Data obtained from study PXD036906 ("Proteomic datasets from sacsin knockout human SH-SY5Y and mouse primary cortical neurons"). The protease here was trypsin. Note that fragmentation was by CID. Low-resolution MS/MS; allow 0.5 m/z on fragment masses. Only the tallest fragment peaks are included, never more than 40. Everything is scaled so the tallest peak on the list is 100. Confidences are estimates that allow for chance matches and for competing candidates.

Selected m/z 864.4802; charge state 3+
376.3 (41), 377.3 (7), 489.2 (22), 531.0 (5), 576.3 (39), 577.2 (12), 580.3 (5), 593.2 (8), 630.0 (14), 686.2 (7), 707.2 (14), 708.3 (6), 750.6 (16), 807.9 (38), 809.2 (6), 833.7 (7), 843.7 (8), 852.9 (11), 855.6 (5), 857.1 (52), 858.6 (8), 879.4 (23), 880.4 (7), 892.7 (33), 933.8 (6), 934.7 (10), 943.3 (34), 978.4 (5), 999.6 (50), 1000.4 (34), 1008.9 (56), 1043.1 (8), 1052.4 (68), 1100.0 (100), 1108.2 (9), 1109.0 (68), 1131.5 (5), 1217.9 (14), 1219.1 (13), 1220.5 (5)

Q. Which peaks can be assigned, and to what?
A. y1+ +K(+229.16) (376.3) | y2+ +I (489.2) | y3+ +S (576.3) | y4+ +M (707.2) | y6+ +AT (879.4) | y7+ +V (978.4) | y9+ +QN (1220.5) | b8++ (580.3) | b9++ +V (630.0) | b10++ +L (686.2) | b11++ +Q (750.6) | b12++ +N (807.9) | b13++ +V (857.1) | b14++ +A (892.7) | b15++ +T (943.3) | b16++ +M (1008.9) | b17++ +S (1052.4) | b18++ +I (1109.0) | b15-H2O++ (933.8) | b16-H2O++ (999.6) | b17-H2O++ (1043.1) | a8+ (1131.5) | precursor-H2O+++ (858.6) | y1+ isotope (377.3) | y3+ isotope (577.2) | y4+ isotope (708.3)

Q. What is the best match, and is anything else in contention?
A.
* (+229.16)-SHSEVQYVVLQNVATMSIK(+229.16)	99%